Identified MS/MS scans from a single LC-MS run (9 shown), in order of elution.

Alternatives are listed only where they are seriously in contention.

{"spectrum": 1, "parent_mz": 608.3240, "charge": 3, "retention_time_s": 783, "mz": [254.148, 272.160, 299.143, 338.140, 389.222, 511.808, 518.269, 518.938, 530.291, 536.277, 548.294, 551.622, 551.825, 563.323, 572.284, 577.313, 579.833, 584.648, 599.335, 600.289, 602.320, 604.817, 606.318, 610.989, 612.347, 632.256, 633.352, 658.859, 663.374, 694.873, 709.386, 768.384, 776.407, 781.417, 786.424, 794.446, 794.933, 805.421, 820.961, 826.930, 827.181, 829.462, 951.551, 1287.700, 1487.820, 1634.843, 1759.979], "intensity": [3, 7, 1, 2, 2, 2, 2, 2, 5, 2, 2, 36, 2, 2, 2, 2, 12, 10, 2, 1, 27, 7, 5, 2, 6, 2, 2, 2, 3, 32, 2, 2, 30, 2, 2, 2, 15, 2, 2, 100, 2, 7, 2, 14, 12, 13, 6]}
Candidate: AVTYTEHAKRKTVTAM(ox) - 0.90
Order not fixed by the main ion series: H7-V13, T14-A15
Labelled peaks: y3 +TAM(ox) (338.14), y10++ (579.83), y11 +E (1287.70), y12++ +T (694.87), y13++ +Y (776.41), y14++ +T (826.93), y14+++ (551.62), y15+++ +V (584.65), b3 +AVT (272.16), b5 +YT (536.28), b15++ (829.46), y7-NH3 (805.42), y13-CH4SO (1487.82), y14-H2O (1634.84), y14-CH4SO++ (794.93), b3-H2O (254.15), b5-H2O (518.27), b15-NH3++ (820.96), parent-H2O+++ (602.32)

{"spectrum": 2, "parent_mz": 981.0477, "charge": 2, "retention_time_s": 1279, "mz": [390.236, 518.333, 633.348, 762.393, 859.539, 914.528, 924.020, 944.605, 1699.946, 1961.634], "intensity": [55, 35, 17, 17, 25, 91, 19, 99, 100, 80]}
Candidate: PPAPAAQEPKDVLEKKKD - 0.90
Order not fixed by the main ion series: P1-Q7, P9-D11, V12-E14
Labelled peaks: y3 +KKD (390.24), y4 +K (518.33), y7 +VLE (859.54), b7 (633.35), b8 +E (762.39), b16 (1699.95), b17++ +K (914.53), y17-NH3++ (924.02)

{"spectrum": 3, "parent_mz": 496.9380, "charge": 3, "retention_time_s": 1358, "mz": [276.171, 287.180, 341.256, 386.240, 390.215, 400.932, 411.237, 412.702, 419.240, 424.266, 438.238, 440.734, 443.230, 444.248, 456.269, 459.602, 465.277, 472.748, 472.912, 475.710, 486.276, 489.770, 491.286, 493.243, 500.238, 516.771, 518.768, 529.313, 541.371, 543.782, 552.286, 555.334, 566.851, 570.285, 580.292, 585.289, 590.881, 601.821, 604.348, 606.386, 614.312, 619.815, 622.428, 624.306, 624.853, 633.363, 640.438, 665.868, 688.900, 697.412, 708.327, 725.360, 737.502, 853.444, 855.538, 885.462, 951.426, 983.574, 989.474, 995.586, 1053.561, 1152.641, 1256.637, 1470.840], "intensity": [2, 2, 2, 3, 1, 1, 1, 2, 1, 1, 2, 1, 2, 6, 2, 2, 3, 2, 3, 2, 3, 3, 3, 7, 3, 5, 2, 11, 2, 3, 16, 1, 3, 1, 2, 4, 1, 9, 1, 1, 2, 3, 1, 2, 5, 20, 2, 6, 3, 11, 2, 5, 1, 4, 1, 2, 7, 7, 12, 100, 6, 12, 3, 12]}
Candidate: SAKVAFSAIRSTNH - 0.90
Order not fixed by the main ion series: S1-A2, S7-I9, R10-H14
Labelled peaks: y5 (614.31), y8 +SAI (885.46), y8++ (443.23), y9++ +F (516.77), y10++ +A (552.29), y11++ +V (601.82), y12++ +K (665.87), y12+++ (444.25), b3 +SAK (287.18), b4 +V (386.24), b6 +AF (604.35), y10-NH3++ (543.78)

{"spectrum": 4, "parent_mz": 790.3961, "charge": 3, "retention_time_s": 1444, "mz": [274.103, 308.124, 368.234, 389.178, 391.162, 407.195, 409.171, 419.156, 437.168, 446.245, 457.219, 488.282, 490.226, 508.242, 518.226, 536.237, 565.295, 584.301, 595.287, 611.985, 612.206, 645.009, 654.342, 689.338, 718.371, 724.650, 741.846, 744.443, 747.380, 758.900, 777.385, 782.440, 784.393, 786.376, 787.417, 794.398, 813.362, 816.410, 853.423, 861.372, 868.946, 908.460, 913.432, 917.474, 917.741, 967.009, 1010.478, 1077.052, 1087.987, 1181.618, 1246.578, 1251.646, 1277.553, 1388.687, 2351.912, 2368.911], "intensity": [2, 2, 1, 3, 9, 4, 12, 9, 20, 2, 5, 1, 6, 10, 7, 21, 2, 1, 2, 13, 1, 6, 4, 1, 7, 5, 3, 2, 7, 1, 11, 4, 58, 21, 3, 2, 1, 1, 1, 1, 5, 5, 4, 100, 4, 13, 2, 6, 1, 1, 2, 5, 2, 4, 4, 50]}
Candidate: ESGYVPGYKHAGTYDQKVQGGK - 0.99
Order not fixed by the main ion series: G7-Y8, T13-D15, Q16-K17, V18-K22
Labelled peaks: y5 (488.28), y7 +QK (744.44), y12 (1251.65), y13 +H (1388.69), y14++ +K (758.90), y16++ +GY (868.95), y17++ +P (917.47), y18++ +V (967.01), y20++ +GY (1077.05), y20+++ (718.37), y21+++ +S (747.38), b3 +ESG (274.10), b4 +Y (437.17), b5 +V (536.24), b11++ (595.29), b12 +G (1246.58), b15++ +TYD (813.36), y17-H2O++ (908.46), b4-H2O (419.16), b5-H2O (518.23), a4 (409.17), a5 (508.24), parent-H2O+++ (784.39), internal SGY (308.12), internal SGYV (407.20), internal PGYK (446.25), internal PGYKHA (654.34)

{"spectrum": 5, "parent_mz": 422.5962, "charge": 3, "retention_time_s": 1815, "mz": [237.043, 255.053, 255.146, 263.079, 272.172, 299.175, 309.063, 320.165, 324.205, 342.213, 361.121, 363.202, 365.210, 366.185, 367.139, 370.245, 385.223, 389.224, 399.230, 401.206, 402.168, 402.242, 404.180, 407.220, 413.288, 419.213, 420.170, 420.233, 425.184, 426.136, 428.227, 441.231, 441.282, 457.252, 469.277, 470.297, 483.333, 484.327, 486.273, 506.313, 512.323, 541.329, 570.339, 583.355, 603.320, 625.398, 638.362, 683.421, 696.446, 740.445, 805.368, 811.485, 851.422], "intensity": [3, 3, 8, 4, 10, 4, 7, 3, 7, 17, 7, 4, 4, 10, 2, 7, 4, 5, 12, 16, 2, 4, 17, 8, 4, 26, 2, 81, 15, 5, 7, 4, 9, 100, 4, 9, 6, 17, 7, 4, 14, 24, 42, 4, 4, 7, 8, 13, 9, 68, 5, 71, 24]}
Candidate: ALAAKAGLLGQPR - 0.99
Order not fixed by the main ion series: A1-L2, G10-Q11, P12-R13
Labelled peaks: y2 +PR (272.17), y4 +GQ (457.25), y5 +L (570.34), y6 +L (683.42), y6++ (342.21), y7 +G (740.45), y8 +A (811.49), y9++ +K (470.30), y11++ +AA (541.33), b7 (583.36), b8 +L (696.45), y2-NH3 (255.15), internal LGQ (299.18), internal KAGL (370.25)

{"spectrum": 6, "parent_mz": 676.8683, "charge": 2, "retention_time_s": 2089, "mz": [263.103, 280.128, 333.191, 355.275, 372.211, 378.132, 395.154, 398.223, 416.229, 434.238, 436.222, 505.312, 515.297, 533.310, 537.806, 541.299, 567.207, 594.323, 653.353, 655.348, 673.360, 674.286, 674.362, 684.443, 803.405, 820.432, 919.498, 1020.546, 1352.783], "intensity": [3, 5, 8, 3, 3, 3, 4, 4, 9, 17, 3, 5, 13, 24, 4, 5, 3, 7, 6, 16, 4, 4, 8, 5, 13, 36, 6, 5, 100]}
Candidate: FGKTVPKTVDNF - 0.99
Order not fixed by the main ion series: F1-K3, P6-V9
Labelled peaks: y2 +NF (280.13), y3 +D (395.15), y7 (820.43), y8 +V (919.50), y9 +T (1020.55), b3 +FGK (333.19), b4 +T (434.24), b5 +V (533.31), b11++ (594.32), y2-NH3 (263.10), y3-NH3 (378.13), y7-NH3 (803.41), b4-H2O (416.23), b5-H2O (515.30), a5 (505.31), internal PKTVD (541.30), internal PKTVDN (655.35)

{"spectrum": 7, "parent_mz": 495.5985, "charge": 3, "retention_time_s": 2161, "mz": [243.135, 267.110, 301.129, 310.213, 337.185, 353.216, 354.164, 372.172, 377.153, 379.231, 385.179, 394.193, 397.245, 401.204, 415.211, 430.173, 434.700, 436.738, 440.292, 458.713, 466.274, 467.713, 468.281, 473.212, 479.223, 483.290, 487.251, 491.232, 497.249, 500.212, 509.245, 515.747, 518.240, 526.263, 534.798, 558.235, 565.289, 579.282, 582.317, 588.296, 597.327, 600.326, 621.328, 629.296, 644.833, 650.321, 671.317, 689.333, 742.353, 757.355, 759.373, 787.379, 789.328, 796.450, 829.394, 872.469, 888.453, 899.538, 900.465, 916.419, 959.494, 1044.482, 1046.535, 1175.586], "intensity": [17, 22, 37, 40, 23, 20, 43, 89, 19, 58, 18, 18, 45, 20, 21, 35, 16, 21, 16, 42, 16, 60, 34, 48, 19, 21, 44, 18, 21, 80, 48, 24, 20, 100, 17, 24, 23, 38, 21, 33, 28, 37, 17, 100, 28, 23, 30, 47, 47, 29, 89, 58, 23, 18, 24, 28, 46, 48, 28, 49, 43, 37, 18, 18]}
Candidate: PVISAEKAYHEQL - 0.98
Order not fixed by the main ion series: P1-V2, K7-A8, H10-L13
Labelled peaks: y4 (526.26), y5 +Y (689.33), y7 +KA (888.45), y8++ +E (509.25), y10 +SA (1175.59), y10++ (588.30), y11++ +I (644.83), b3 +PVI (310.21), b4 +S (397.25), b5 +A (468.28), b6 +E (597.33), b8 +KA (796.45), b9 +Y (959.49), y2-NH3 (243.14), y3-NH3 (372.17), y5-H2O (671.32), y6-H2O (742.35), y10-H2O++ (579.28), b4-H2O (379.23), a5 (440.29), internal ISAE (401.20), internal YHE (430.17), internal YHEQ (558.24)

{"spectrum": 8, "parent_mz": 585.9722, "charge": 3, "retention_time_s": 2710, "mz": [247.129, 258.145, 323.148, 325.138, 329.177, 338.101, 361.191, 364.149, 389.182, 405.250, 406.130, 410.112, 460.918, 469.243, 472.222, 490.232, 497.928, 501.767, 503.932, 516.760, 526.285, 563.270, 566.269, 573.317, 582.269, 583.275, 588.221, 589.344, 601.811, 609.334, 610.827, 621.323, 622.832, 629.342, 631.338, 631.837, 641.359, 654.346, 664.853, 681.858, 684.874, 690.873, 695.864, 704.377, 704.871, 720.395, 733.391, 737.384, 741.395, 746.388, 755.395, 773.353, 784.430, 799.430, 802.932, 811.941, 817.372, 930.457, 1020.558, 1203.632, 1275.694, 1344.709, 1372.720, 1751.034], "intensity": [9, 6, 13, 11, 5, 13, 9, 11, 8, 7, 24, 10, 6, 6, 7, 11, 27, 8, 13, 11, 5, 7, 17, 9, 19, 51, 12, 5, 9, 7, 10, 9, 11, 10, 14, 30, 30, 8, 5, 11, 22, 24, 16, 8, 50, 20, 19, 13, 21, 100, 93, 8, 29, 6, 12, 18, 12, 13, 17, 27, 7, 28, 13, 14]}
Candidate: YAELRAKSTPSGFTLD - 0.90
Order not fixed by the main ion series: Y1-E3, L4-A6, K7-T9, P10-G12
Labelled peaks: y2 +LD (247.13), b3 +YAE (364.15), b6 +LRA (704.38), b9 +KST (1020.56), b12++ +PSG (631.34), b13++ +F (704.87), b14++ +T (755.40), b15++ +L (811.94), y12-NH3++ (631.84), b9-H2O++ (501.77), b12-NH3++ (622.83), b13-H2O++ (695.86), b14-H2O++ (746.39), b15-H2O++ (802.93), internal PSGF (389.18), internal PSGFT (490.23)

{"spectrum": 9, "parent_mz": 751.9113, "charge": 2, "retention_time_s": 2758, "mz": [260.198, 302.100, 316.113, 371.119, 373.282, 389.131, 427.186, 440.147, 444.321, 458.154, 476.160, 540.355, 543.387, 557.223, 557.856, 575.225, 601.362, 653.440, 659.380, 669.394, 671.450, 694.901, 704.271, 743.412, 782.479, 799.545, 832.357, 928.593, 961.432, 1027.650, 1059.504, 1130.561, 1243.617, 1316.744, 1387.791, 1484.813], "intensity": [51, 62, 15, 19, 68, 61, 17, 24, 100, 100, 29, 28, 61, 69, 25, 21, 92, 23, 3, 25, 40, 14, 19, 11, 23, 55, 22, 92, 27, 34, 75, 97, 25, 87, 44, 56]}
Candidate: DADSSVEKQVALLK - 0.99
Order not fixed by the main ion series: L13-K14
Labelled peaks: y2 +LK (260.20), y3 +L (373.28), y4 +A (444.32), y5 +V (543.39), y6 +Q (671.45), y7 +K (799.55), y8 +E (928.59), y9 +V (1027.65), y10++ +S (557.86), y11++ +S (601.36), y12 +D (1316.74), y13 +A (1387.79), b3 +DAD (302.10), b4 +S (389.13), b5 +S (476.16), b6 +V (575.23), b7 +E (704.27), b8 +K (832.36), b10 +QV (1059.50), b11 +A (1130.56), b12 +L (1243.62), b4-H2O (371.12), b5-H2O (458.15), b6-H2O (557.22), parent-NH3++ (743.41)

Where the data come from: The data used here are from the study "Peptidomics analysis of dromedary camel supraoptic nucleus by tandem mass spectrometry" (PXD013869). Source organism: Camelus dromedarius. Seasonal peptidomics of the dromedary camel supraoptic nucleus, part of a study linking hypothalamo-neurohypophyseal system adaptation to summer dehydration. Tissue extracts from summer (n=3) and winter (n=4) animals were pooled by season, fractionated by HPLC, and peptide-containing fractions were characterized by LC-MS/MS for qualitative comparison. Recorded for this sample: run type: fraction series; material: supraoptic nucleus; setting: summer; extract: aqueous 2,5-dihydroxybenzoic acid extract, C18 HPLC fraction. Undigested sample; no protease applied. Note that the instrument was impact HD.